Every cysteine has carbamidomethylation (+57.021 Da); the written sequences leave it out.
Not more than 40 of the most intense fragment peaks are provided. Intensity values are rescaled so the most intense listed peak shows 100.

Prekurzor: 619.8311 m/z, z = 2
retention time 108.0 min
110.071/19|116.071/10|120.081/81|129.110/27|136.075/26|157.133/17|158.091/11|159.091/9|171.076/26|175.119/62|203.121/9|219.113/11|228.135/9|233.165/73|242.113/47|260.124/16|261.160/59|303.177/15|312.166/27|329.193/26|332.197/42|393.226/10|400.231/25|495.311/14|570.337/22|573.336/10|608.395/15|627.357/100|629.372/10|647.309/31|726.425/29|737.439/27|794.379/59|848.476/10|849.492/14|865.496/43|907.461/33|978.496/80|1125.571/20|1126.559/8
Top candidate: IFALFNTEQR
Confidence: high, 99%
Close rivals: none found
PTMs: none | Theoretical neutral mass: 1237.6455 Da | Intensity explained: 49% | Backbone bonds with an ion: 7 of 9 | Peptide ends: one end was not made by the enzyme
Peak labels:
120.081: immonium F
158.091: y1-NH3
175.119: y1
219.113: internal FA
233.165: a2
261.160: b2
303.177: y2
332.197: b3
647.309: y5
794.379: y6
907.461: y7
978.496: y8
1125.571: y9

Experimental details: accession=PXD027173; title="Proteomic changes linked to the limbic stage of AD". Origin (species): Homo sapiens. Experimental condition: material: brain tissue, entorhinal cortex; clinical group: Alzheimer's disease (Braak stage III-IV); extract: NAS-d3 chemical acetylation, unenriched peptides (global proteome and acetylome). The proteins underwent trypsin digestion. MS instrument: Q Exactive HF | fragmentation: HCD.